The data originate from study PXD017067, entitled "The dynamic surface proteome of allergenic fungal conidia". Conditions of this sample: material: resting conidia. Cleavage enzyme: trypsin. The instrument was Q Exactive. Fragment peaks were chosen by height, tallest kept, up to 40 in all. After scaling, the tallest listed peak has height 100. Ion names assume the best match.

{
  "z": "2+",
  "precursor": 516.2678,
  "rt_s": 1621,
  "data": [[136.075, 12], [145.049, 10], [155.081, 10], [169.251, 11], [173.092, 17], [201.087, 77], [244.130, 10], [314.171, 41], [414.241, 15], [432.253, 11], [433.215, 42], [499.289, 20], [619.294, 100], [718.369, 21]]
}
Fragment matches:
433.22,y4
619.29,y5 +W
718.37,y6 +V
201.09,b2 +AE
314.17,b3 +L
173.09,a2
Best candidate: AELVWSGNR - high, 99%
Calculated mass: 1030.5196 Da
Error: +1.4 ppm
Neutral mass: 1030.521 Da